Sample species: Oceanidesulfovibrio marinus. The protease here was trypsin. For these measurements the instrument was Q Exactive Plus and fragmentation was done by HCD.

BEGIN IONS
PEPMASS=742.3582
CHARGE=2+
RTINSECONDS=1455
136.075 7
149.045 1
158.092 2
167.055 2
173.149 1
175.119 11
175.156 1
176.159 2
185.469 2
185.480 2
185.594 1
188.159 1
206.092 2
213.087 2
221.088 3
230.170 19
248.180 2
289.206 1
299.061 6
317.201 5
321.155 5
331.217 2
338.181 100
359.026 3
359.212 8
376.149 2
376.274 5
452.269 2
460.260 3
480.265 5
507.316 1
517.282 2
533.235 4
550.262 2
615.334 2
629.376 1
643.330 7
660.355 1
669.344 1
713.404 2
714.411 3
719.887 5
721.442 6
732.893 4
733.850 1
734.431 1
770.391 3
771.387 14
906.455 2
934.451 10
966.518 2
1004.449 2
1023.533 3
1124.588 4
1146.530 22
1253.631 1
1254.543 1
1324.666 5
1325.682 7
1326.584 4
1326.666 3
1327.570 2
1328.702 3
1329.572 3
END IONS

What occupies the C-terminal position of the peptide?
Arginine (R)

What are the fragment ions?
y(1) at 175.119, y(2) at 338.181, y(4) at 550.262, y(7) at 1004.449, b(1) at 317.201, b(2) at 480.265, b(3) at 643.330, b(4) at 771.387, b(5) at 934.451, b(7) at 1146.530, y(1)-NH3 at 158.092, y(2)-NH3 at 321.155, y(4)-NH3 at 533.235, a(1) at 289.206, a(2) at 452.269, a(3) at 615.334, a(5) at 906.455, prec-NH3 2+ at 733.850, int. PD at 213.087, int. YPD at 376.149, imm(Y) at 136.075, tag ion at 230.170

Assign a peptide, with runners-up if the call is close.
#1 (+229.16)-SYYQYPDYR, probability 99%

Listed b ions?
b1, b2, b3, b4, b5 and b7.

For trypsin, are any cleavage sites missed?
None.

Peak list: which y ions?
y1, y2, y4 and y7.

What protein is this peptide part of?
Beta sliding clamp (DQK91_03980, A0A6P1ZNG6), residues 245 to 253.